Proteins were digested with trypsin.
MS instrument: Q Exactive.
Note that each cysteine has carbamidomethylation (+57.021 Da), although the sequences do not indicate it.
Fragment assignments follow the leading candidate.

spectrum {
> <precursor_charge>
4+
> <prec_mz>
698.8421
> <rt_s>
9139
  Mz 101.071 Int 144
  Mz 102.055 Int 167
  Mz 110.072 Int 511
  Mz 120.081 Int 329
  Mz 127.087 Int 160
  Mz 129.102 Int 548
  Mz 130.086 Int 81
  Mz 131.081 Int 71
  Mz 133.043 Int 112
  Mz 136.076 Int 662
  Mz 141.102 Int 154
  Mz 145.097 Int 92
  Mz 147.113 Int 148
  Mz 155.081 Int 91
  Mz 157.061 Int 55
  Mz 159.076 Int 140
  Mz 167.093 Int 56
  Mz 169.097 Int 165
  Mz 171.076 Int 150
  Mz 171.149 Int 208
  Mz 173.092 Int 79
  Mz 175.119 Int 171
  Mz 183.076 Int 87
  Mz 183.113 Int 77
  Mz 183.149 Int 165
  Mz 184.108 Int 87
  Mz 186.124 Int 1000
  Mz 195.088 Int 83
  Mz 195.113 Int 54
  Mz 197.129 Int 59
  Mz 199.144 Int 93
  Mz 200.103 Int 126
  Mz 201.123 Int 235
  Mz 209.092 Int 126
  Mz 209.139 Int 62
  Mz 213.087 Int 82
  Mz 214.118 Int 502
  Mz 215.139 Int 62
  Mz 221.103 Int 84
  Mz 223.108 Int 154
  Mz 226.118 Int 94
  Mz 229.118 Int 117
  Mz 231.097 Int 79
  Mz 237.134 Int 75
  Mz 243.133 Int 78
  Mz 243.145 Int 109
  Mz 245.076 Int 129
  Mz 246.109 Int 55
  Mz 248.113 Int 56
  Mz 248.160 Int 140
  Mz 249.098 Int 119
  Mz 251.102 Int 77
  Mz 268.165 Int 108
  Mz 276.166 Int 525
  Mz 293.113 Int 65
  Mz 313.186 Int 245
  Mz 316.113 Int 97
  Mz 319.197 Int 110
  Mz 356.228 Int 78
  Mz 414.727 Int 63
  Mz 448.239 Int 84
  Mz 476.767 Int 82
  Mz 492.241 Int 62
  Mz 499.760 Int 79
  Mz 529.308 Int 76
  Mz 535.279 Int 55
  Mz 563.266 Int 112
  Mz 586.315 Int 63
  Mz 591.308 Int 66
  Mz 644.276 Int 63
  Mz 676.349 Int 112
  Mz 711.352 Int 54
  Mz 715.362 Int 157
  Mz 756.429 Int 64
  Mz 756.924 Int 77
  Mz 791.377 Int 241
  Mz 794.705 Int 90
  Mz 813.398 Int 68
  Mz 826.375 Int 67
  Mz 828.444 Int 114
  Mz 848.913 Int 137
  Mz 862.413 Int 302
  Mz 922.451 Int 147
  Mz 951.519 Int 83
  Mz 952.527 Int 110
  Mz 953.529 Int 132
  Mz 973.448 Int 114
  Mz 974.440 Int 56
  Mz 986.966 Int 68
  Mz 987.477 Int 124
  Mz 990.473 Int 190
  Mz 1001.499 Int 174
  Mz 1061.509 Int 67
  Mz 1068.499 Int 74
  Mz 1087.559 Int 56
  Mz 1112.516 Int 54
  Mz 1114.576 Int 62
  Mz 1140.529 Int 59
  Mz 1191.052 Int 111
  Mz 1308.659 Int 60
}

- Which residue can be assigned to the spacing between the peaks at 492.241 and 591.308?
  With a residue mass of 99.068, valine (V) matches the gap of 99.067.

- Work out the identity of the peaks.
  102.055,imm(E)
110.072,imm(H)
120.081,imm(F)
136.076,imm(Y)
175.119,y1+
186.124,a2+
214.118,b2+
246.109,internal TGS
276.166,y2+
313.186,b3+
492.241,y4+
591.308,y5+
813.398,y15++
848.913,y16++
922.451,y17++
986.966,y18++
1001.499,y9+
1068.499,y19++
1114.576,y10+
1140.529,y21++
1191.052,y22++
1308.659,y12+

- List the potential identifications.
  NVVVTGSYEFADTTGHISSVHVTDTR
Estimated probability: 99%

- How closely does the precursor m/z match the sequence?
  The computed m/z is 698.8426; the error is therefore -0.7 ppm.